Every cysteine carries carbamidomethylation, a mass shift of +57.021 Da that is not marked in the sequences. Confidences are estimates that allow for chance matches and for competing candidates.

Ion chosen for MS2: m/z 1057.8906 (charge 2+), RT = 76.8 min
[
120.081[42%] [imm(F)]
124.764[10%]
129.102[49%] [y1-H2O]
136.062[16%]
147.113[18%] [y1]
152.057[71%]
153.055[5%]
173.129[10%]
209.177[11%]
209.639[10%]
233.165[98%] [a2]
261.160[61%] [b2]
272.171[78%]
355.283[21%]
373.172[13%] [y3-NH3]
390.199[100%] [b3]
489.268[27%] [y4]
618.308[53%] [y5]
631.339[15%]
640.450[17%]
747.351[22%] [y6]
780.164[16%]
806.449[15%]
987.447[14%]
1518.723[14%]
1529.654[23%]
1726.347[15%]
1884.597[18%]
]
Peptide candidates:
- FLET[Phospho]DS[Phospho]EEEQEEVNEK	90%
Chemical formula: C81H125N19O43P2
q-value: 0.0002
Source protein: Nucleolar protein 8 (NOL8, Q76FK4)
Residues: 885-900
Order not fixed by the main ion series: F1-L2, T4-Q10, V13-E15

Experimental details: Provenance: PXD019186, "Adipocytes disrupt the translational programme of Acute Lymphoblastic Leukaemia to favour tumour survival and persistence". The sample is from Homo sapiens. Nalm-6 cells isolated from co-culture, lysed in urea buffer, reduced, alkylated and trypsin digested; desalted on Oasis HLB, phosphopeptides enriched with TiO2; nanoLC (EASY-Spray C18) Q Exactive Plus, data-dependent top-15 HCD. The digestion used trypsin.